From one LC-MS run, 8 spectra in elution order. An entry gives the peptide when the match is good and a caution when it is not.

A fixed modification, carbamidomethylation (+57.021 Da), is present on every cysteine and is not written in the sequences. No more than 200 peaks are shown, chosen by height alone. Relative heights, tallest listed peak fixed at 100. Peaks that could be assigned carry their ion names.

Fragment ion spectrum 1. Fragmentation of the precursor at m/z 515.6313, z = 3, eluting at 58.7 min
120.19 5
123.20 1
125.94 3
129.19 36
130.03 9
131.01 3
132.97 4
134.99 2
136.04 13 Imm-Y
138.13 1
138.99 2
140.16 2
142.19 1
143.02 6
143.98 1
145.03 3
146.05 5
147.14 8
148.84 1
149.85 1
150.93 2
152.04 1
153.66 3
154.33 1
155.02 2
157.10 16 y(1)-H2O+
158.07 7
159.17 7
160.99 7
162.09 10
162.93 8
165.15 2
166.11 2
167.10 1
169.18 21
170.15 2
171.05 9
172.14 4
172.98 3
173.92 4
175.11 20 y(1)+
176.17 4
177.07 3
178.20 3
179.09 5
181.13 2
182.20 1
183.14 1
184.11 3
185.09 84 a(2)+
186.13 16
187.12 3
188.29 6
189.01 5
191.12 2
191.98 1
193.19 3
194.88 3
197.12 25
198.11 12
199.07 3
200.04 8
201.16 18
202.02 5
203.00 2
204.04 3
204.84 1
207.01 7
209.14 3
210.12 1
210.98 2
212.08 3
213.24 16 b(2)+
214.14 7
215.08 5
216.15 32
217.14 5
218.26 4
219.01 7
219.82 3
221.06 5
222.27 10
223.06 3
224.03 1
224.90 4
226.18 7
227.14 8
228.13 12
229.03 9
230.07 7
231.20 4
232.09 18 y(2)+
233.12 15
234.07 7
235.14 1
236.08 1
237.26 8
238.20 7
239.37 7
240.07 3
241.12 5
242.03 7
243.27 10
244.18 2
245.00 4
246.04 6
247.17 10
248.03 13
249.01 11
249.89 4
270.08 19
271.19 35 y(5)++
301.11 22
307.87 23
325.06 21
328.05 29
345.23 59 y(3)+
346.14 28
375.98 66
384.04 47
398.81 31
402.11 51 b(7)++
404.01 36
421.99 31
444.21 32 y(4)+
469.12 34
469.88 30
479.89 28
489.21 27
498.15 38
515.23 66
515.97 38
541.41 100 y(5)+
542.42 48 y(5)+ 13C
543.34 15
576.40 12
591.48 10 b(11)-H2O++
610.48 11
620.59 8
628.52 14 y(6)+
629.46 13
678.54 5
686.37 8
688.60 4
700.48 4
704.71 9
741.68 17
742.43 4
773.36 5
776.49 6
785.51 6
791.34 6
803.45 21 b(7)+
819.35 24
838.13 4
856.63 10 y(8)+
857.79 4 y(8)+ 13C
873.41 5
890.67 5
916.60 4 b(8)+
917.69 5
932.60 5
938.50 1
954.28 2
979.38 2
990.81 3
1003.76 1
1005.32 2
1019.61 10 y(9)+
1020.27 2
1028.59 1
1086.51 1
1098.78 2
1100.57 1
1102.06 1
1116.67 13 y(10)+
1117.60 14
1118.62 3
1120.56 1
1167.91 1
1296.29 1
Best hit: LVSKPYDLSPVLGR via the M+1 peak 0.99
Modifications: none
Protein: Beta-fructofuranosidase (FOXG_03944, A0A0J9UN64)
Taxon: Fusarium oxysporum
Precursor neutral mass: 1543.872 Da (M+1 peak)

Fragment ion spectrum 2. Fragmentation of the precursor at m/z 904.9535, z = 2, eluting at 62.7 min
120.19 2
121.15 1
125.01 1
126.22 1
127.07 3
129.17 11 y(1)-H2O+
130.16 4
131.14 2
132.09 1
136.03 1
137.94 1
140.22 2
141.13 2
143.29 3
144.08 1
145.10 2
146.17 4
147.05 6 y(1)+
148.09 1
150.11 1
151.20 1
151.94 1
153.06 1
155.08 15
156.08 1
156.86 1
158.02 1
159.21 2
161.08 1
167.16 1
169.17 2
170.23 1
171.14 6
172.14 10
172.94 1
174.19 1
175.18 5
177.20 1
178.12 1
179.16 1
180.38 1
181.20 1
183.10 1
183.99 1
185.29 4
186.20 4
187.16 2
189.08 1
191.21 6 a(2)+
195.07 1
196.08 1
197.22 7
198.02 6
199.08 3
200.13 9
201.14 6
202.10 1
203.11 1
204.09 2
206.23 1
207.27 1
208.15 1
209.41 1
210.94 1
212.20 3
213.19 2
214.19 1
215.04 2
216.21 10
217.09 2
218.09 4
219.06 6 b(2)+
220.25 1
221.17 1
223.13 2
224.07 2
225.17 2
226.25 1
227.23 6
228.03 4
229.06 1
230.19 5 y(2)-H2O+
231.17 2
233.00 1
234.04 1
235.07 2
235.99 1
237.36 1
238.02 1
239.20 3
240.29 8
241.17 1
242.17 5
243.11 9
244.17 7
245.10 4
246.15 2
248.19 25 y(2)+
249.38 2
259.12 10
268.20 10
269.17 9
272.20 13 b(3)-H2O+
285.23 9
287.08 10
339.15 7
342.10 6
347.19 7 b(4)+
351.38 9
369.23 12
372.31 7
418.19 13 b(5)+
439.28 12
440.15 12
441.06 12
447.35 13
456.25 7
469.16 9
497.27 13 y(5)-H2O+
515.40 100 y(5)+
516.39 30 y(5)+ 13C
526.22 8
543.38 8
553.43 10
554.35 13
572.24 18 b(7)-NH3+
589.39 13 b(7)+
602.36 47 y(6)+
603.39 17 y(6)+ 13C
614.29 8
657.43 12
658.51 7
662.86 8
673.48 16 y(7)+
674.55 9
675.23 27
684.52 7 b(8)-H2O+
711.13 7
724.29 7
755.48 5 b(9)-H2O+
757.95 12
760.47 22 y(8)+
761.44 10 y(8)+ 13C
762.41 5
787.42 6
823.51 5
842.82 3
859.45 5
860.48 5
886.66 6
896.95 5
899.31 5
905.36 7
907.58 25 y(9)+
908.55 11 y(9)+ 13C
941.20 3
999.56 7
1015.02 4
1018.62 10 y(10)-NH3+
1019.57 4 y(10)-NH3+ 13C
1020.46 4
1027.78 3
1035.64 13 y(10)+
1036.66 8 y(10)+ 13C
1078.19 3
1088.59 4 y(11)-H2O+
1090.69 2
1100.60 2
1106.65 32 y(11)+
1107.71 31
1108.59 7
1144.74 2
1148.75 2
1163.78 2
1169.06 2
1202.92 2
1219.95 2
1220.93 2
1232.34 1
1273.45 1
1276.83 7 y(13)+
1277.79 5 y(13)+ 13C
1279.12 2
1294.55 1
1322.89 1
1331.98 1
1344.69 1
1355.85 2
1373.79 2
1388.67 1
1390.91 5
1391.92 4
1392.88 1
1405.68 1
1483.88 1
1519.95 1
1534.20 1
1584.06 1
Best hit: MSAGANGIAQFSASPGITK via the M+1 peak 0.98
Modifications: none
Protein: WSC domain-containing protein (FOXG_04802, A0A0J9UQJ8)
Taxon: Fusarium oxysporum
Precursor neutral mass: 1807.892 Da (M+1 peak)

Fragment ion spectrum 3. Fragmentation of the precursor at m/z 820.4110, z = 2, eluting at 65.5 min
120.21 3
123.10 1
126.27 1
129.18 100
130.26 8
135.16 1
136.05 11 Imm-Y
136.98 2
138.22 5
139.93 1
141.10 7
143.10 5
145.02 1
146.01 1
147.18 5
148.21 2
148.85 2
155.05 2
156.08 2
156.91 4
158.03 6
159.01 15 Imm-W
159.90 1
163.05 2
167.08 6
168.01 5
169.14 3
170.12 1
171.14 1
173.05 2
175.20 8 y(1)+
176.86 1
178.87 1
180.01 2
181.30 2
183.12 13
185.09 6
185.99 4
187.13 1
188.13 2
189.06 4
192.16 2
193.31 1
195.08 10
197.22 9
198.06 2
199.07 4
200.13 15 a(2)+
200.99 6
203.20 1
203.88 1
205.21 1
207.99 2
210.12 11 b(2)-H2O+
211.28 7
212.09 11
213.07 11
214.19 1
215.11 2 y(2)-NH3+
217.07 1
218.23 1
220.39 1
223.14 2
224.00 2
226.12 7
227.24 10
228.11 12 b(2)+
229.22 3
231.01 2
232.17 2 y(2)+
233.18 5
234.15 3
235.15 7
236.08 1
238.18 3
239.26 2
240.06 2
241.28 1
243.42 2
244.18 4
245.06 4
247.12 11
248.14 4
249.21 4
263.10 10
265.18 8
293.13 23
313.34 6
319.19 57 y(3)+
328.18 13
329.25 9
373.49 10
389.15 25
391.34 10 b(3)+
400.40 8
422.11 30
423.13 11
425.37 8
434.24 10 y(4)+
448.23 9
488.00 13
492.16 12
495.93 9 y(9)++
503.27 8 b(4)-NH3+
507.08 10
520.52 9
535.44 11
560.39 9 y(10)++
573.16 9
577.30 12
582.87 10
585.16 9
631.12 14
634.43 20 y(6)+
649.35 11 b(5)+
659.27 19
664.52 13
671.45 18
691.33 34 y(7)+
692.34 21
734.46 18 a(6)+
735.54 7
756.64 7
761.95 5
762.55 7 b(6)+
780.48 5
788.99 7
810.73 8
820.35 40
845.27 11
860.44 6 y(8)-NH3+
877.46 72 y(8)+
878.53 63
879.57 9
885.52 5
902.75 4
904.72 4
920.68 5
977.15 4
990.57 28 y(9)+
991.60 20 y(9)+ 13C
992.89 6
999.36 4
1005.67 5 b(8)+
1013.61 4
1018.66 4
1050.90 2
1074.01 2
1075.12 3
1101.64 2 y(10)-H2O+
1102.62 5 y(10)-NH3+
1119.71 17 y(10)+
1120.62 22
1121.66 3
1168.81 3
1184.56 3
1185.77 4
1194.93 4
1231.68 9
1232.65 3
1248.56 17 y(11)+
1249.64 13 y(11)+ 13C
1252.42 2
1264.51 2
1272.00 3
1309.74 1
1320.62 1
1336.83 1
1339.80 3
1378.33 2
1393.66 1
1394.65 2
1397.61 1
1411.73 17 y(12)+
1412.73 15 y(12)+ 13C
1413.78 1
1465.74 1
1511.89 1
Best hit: KVYEEIWGSLDSGR via the M+1 peak 0.99
Modifications: none
Protein: Rasp f 7 allergen (FOXG_05151, A0A0J9UT63)
Taxon: Fusarium oxysporum
Precursor neutral mass: 1638.807 Da (M+1 peak)

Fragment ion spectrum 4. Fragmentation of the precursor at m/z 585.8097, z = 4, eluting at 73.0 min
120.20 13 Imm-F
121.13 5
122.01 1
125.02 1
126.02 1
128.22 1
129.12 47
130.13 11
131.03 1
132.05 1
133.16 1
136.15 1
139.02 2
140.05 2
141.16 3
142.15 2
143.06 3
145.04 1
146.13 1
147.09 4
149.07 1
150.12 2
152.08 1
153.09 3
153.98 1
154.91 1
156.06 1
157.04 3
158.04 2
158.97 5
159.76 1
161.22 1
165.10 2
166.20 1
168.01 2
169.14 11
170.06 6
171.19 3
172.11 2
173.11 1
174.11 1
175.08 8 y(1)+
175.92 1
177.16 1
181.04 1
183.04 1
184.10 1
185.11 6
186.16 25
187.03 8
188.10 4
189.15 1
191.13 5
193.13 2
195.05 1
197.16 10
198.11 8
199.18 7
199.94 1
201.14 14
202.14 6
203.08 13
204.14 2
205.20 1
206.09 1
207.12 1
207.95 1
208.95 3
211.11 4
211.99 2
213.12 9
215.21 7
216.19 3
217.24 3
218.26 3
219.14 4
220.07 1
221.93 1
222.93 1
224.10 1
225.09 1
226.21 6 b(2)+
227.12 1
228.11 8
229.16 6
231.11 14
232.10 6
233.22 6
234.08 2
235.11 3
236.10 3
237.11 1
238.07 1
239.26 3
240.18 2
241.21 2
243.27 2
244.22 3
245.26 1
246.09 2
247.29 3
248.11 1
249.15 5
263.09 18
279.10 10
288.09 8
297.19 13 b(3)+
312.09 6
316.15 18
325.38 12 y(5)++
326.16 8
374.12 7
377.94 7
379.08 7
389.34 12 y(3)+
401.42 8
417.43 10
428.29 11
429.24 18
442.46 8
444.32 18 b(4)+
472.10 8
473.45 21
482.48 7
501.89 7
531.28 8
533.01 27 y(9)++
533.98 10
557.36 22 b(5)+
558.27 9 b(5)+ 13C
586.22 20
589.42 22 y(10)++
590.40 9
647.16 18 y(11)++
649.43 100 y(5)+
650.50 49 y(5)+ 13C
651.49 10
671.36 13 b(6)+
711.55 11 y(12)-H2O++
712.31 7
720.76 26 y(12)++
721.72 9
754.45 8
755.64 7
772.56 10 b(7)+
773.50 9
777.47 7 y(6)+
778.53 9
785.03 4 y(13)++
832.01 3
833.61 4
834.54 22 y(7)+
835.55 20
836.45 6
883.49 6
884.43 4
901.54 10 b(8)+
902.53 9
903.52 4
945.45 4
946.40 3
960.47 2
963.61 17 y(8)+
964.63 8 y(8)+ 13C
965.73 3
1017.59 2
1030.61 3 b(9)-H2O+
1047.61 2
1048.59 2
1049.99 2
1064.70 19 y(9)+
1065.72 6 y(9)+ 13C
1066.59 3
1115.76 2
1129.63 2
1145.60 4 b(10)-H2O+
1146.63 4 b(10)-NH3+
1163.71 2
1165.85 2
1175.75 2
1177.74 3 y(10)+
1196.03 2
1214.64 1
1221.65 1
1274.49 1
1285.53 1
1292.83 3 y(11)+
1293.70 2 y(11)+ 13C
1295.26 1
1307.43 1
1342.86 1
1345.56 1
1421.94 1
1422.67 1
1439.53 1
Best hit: KPAFLNTEFDLTEGKPYTIR 0.99
Modifications: none
Protein: Yeast cell wall synthesis Kre9/Knh1-like N-terminal domain-containing protein (FOXG_00537, A0A0J9U5T6)
Taxon: Fusarium oxysporum
Precursor neutral mass: 2339.210 Da

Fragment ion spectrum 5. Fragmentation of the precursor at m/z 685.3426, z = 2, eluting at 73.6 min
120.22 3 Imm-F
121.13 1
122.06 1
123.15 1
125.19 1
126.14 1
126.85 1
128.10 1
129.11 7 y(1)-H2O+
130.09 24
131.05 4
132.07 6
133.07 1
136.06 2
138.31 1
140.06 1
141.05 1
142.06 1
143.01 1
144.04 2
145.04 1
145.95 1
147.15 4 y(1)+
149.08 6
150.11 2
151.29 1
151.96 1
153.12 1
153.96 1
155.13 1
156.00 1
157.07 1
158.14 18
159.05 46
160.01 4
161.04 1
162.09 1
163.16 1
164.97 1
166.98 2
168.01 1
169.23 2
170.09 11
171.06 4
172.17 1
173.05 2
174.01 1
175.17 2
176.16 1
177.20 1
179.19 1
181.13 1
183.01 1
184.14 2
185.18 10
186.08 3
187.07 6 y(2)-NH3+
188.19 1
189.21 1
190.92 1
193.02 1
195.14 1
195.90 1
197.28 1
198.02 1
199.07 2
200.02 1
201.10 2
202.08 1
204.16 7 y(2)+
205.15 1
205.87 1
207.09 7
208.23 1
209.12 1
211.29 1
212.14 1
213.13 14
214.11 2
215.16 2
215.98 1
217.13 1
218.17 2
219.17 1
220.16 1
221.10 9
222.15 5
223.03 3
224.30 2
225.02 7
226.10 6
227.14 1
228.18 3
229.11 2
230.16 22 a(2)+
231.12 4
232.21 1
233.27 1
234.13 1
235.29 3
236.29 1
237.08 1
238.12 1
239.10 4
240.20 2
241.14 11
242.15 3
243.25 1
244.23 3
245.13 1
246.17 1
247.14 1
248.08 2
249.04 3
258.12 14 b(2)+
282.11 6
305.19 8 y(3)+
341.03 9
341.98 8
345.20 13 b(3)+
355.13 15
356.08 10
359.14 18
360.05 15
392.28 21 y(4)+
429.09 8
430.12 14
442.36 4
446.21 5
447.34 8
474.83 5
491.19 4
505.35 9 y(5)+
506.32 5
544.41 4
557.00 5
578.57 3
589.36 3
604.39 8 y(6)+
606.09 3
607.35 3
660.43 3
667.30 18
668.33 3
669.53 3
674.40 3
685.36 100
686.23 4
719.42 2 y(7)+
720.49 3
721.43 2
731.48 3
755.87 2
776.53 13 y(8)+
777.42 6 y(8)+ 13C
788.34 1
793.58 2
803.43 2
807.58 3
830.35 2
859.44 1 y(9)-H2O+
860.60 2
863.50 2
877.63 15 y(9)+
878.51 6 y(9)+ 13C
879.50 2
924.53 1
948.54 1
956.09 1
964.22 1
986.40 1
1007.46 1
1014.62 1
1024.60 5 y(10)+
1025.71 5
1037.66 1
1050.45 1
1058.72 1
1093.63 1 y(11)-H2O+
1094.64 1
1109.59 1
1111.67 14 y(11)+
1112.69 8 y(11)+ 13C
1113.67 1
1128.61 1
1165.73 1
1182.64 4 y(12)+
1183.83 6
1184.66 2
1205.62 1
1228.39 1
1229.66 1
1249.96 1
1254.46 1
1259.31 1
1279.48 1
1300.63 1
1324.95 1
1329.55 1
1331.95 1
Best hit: WASFTGDVLSTGK via the M+1 peak 0.99
Modifications: none
Protein: Malate dehydrogenase (FOXG_05089, A0A0J9UUE0)
Taxon: Fusarium oxysporum
Precursor neutral mass: 1368.671 Da (M+1 peak)

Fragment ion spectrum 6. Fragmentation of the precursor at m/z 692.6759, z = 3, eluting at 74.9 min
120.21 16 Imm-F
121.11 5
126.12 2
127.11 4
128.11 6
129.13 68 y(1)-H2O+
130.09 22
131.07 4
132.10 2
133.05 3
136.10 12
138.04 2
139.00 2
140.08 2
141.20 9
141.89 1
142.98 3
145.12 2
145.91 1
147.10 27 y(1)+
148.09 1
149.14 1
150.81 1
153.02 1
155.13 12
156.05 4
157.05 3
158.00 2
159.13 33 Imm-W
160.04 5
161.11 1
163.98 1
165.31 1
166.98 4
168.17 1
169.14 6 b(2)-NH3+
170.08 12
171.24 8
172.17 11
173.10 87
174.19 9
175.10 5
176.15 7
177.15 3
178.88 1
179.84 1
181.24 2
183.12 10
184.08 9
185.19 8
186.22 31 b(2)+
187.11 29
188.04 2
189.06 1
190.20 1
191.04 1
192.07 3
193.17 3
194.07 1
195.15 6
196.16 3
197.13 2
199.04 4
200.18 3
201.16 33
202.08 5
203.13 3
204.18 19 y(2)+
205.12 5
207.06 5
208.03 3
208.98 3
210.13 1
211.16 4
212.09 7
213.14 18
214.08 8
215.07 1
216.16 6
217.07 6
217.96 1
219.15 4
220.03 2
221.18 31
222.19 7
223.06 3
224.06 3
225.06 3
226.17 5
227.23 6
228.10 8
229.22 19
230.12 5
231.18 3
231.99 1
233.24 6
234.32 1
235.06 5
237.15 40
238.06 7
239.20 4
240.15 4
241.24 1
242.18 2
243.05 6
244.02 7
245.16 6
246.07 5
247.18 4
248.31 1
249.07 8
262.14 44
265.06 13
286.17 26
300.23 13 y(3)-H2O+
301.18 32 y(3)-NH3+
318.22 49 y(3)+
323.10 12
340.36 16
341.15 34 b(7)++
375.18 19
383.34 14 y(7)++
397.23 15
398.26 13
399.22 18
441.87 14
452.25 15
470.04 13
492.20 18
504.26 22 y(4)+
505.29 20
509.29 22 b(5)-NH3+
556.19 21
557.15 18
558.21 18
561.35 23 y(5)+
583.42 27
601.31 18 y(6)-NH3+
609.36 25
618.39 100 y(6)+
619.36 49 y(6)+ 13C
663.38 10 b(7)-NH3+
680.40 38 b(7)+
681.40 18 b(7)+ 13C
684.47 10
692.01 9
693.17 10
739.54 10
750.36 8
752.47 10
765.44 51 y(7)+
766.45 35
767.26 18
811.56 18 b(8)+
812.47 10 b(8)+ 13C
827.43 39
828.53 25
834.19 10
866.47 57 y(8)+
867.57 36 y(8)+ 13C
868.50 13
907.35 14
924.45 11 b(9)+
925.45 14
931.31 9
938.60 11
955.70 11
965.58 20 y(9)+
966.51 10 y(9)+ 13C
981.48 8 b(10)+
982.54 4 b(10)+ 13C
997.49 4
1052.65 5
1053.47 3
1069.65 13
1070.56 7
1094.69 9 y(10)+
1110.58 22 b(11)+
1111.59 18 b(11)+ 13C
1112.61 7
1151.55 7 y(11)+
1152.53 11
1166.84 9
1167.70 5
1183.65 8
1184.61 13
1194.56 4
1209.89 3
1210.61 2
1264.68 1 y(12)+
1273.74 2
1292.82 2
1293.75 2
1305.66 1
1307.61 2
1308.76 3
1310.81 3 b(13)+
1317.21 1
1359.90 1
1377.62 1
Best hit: GKPDQPGMLGEVTFGGWNGK via the M+1 peak 0.98
Modifications: none
Protein: Related to dnase1 protein (BFJ68_g16670, A0A2H3T6U8)
Taxon: Fusarium oxysporum
Precursor neutral mass: 2075.006 Da (M+1 peak)

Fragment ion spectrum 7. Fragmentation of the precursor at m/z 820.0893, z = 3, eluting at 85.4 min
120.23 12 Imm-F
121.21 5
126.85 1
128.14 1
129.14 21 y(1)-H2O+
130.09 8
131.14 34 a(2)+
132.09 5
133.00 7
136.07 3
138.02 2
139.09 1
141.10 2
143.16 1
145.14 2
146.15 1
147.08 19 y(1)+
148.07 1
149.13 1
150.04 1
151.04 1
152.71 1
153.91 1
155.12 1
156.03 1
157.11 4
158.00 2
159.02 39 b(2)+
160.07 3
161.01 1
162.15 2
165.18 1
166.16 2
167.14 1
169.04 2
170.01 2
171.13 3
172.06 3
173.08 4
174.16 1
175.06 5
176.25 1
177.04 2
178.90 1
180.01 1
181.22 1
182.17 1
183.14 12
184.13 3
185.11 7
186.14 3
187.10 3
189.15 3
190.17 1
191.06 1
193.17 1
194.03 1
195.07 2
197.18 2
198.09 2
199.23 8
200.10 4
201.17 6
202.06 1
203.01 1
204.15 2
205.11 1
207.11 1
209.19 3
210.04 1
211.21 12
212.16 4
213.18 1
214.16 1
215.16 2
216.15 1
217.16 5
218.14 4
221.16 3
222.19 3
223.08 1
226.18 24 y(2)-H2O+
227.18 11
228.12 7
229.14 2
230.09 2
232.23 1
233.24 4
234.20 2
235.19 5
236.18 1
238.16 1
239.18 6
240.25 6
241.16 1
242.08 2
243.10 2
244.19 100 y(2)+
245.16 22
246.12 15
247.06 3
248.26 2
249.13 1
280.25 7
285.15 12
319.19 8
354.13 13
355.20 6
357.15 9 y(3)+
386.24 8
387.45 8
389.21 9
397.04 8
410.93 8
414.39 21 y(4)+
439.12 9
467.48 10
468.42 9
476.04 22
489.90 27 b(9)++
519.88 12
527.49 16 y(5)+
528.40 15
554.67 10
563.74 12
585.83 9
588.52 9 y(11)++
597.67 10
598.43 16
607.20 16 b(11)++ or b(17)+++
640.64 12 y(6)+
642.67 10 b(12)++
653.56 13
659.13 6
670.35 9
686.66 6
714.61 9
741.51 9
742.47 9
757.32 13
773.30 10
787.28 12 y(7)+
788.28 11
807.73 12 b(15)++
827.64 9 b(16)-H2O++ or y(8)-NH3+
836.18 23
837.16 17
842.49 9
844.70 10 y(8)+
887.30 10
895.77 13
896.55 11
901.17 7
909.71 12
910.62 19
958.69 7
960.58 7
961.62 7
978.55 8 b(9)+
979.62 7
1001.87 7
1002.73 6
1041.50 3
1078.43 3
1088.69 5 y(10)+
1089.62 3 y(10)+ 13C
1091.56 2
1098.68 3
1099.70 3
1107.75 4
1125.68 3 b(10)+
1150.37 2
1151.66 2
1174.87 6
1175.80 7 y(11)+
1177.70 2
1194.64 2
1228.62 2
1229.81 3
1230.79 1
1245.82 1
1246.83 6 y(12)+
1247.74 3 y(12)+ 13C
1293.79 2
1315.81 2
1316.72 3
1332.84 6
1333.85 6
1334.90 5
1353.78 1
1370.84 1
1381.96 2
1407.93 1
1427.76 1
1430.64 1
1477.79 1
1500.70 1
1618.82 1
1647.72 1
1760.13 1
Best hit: SASPIHFTHFSASEN[Deamidated]GFLLGLPK 0.80 or SASPIHFTHFSASENGFLLGLPK via the M+1 peak 0.10
A deamidated peptide is hard to tell from a heavier isotope of the unmodified one.
Protein: Cell wall protein PhiA (FOXG_18408, A0A0J9UHV8)
Taxon: Fusarium oxysporum
Precursor neutral mass: 2457.246 Da

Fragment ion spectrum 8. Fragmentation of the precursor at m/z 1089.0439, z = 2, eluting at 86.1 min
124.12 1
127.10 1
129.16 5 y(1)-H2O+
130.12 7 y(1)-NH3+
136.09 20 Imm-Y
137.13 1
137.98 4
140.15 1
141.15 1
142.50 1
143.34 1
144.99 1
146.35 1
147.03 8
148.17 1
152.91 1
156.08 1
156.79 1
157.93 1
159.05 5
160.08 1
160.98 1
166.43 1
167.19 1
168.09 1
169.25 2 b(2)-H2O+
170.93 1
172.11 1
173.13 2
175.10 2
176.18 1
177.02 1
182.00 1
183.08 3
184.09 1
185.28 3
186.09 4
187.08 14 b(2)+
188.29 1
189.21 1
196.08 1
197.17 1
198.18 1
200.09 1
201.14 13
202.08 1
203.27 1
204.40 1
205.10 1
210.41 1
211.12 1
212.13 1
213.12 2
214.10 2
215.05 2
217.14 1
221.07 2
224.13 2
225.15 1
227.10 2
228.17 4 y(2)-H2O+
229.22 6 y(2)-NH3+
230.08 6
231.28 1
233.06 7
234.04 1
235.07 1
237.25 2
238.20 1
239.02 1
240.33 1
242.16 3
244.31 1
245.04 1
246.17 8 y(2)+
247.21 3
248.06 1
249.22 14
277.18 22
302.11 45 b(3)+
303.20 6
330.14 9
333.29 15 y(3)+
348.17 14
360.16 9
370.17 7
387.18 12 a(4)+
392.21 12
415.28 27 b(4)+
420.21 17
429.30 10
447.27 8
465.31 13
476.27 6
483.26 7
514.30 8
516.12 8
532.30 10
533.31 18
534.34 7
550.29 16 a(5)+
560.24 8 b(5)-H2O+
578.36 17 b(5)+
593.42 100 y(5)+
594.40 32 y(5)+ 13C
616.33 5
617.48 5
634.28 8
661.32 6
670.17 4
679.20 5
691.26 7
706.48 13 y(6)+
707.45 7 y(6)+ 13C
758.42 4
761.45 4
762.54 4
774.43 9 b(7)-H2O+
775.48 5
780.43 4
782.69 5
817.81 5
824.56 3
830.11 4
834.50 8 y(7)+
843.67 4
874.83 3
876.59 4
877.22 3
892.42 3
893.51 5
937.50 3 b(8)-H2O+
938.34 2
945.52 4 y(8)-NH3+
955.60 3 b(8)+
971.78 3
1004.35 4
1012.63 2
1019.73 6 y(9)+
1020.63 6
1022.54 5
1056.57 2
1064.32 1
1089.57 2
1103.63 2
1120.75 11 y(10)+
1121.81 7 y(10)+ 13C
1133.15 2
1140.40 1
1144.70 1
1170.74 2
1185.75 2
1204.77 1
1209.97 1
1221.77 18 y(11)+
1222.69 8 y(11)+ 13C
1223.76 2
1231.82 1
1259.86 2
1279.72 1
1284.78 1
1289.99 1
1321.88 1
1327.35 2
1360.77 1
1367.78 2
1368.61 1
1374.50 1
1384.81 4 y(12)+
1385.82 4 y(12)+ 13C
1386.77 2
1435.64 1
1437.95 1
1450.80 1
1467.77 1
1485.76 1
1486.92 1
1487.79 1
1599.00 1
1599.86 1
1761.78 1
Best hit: GEDLYITYTTGQQLPYSVK via the M+1 peak 0.95
Modifications: none
Protein: Late sexual development protein (FOXG_13854, A0A0J9VWV5)
Taxon: Fusarium oxysporum
Precursor neutral mass: 2176.073 Da (M+1 peak)

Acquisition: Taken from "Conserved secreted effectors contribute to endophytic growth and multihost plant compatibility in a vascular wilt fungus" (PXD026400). Derived from Fusarium oxysporum f. sp. lycopersici 4287. The study looks for fungal effectors (Early Root Compatibility effectors) that Fusarium oxysporum secretes during early growth on host and non-host plant roots. Secreted proteins were profiled by LC-MS/MS from apoplastic fluid of infected tomato roots or from fungal culture filtrate. Only one run, likely a culture filtrate sample, is included here. Apoplastic fluid or culture filtrate concentrated on 3 kDa cutoff Amicon columns, separated by SDS-PAGE, gel pieces excised and in-gel trypsin digested; LC-MS/MS on LTQ Orbitrap Elite. Sample details: strain: 4287; extract: secreted proteins, 3 kDa cutoff concentrate, in-gel trypsin digest. Cleavage enzyme: trypsin. Note that the instrument was LTQ Orbitrap Elite. Fragments were measured at unit resolution, so match them within 0.5 m/z.